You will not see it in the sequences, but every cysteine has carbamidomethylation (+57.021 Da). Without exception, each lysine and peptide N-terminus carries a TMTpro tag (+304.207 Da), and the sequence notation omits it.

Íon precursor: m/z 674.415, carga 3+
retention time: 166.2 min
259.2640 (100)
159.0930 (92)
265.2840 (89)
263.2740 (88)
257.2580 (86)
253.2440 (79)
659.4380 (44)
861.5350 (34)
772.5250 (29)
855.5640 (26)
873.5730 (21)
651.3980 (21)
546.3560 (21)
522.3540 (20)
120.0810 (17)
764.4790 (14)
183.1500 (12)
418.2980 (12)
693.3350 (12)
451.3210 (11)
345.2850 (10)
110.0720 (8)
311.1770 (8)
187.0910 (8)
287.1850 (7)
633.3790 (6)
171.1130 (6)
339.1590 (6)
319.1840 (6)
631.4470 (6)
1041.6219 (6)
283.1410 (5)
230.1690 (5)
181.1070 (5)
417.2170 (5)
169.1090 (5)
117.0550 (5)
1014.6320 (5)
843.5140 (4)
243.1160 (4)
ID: LQLLTWTPLEAK
Match probability: 0.99
Close rivals: nothing close
Mods: only the fixed ones | Chemical formula: C83[13C]14H159N17[15N]4O24 | Theoretical neutral mass: 2020.2218 Da | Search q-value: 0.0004 | Observed mass: 2020.223 Da
Assignments:
159.0930: immonium W
659.4380: b3+
861.5350: y5+
772.5250: b4+
855.5640: b5-H2O+
873.5730: b5+
651.3980: y3+
546.3560: b2+
522.3540: y2+
764.4790: y4+
418.2980: b1+
451.3210: y1+
631.4470: a3+
843.5140: y5-H2O+

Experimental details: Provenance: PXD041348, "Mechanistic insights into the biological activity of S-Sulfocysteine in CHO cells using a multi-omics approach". Species: Cricetulus griseus. Sample details: run type: fraction series; strain: CHO-K1 GS; material: cells; extract: tryptic peptides, high pH reversed-phase fraction; fraction: fraction 4. The peptides result from digestion with trypsin. Data acquired on timsTOF Pro.